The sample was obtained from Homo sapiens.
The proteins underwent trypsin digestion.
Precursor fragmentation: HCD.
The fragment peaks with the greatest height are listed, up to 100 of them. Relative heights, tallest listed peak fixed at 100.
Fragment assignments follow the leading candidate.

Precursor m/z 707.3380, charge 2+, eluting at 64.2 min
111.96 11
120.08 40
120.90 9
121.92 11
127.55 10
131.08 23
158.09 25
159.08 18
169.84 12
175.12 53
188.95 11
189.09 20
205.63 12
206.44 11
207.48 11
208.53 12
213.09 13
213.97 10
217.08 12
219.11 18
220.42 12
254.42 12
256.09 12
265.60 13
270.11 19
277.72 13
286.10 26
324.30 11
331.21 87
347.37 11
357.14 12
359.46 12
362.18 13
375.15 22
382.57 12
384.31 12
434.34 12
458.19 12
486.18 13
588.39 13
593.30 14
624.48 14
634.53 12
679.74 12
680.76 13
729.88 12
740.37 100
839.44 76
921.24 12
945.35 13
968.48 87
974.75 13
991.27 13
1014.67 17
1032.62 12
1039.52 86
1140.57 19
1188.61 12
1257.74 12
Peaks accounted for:
- 175.12: y1 +R
- 331.21: y3 +GV
- 593.30: y5 +FD
- 740.37: y6 +F
- 839.44: y7 +V
- 968.48: y8 +E
- 1039.52: y9 +A
- 1140.57: y10 +T
- 159.08: b2 +AS
- 375.15: b4 +N[+0.9840]T
- 158.09: y1-NH3
- 256.09: b3-H2O
- 357.14: b4-H2O
- 131.08: a2
- 189.09: internal N[+0.9840]T-CO
- 217.08: internal N[+0.9840]T
- 120.08: imm(F)
Putative peptide: ASN[+0.9840]TAEVFFDGVR
Confidence: 99%
Elemental formula: C62H92N16O22
Precursor mass error: +3.0 ppm
Explained intensity: 57%
From protein: Very long-chain specific acyl-CoA dehydrogenase, mitochondrial (ACADVL, P49748)
Location: 304-316
Observed mass: 1412.661 Da